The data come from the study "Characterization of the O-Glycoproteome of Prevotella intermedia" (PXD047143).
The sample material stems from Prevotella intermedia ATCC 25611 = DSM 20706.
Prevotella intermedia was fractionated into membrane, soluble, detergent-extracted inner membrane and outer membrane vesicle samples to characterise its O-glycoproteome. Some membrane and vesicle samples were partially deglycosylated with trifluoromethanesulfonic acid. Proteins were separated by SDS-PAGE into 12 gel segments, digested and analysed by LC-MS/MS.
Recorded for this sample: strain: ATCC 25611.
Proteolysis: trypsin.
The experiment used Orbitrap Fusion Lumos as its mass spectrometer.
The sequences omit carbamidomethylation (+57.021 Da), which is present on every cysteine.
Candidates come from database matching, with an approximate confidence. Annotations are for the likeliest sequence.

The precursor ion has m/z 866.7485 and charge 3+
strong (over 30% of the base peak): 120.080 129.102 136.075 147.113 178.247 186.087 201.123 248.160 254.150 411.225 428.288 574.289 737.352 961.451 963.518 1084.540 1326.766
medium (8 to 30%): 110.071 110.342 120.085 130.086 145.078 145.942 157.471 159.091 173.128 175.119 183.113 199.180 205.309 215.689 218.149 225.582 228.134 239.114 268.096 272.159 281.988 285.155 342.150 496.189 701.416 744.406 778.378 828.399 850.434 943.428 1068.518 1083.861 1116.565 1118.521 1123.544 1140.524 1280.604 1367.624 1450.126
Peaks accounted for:
m/z 147.113: y1 +K
m/z 248.160: y2 +T
m/z 411.225: y3 +Y
m/z 574.289: y4 +Y
m/z 737.352: y5 +Y
m/z 850.434: y6 +L
m/z 963.518: y7 +L
m/z 1280.604: y10 +SN(deam)D
m/z 1367.624: y11 +S
m/z 961.451: y16++
m/z 201.123: b2 +IS
m/z 272.159: b3 +A
m/z 1084.540: b10
m/z 129.102: y1-H2O
m/z 130.086: y1-NH3
m/z 183.113: b2-H2O
m/z 254.150: b3-H2O
m/z 173.128: a2
m/z 110.071: Imm-H
m/z 120.080: Imm-F
m/z 136.075: Imm-Y
Assignment: ISALYEHGVNFSSN(deam)DLLYYYTK
Est. probability: 95%
Alternative assignments: none
PTMs: deamidation on N14
Formula: C121H172N26O38
Mass error: -3.4 ppm
Bond coverage: 13 of 21
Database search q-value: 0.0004
Observed mass: 2597.224 Da
Residues whose order the peaks leave open: I1-S2, L4-E6, H7-N10, S13-D15